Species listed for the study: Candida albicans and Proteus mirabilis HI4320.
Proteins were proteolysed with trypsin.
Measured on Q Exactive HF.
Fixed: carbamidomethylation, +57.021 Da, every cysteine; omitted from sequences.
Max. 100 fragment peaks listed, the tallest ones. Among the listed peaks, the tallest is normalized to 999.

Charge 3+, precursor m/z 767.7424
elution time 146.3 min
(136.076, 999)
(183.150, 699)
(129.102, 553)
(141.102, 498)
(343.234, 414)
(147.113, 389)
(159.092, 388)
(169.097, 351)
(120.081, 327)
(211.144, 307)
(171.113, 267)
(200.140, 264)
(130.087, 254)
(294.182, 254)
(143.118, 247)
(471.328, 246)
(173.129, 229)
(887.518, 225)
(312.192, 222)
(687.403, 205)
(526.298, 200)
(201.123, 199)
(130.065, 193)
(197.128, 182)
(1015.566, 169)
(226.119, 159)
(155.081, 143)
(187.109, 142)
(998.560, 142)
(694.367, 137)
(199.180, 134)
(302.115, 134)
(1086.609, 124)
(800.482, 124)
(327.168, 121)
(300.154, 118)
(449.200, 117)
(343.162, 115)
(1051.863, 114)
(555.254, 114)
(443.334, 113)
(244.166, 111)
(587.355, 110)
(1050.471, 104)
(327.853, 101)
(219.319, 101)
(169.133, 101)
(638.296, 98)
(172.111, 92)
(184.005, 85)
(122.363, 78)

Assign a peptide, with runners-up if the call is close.
PAPITVDWATYAQSLTDKPVK, confident

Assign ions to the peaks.
y1 = 147.113 | y3 = 343.234 | y4 = 471.328 | y6 = 687.403 | y7 = 800.482 | y8 = 887.518 | y9 = 1015.566 | y10 = 1086.609 | b2 = 169.097 | b7 = 694.367 | y1-H2O = 129.102 | y1-NH3 = 130.087 | y9-NH3 = 998.560 | a2 = 141.102 | int PV-CO = 169.133 | int TV-CO = 173.129 | int PI-CO = 183.150 | int PV = 197.128 | int TV = 201.123 | int PI = 211.144 | int PIT-H2O = 294.182 | int DW = 302.115 | int PIT = 312.192 | imm(Y) = 136.076 | imm(W) = 159.092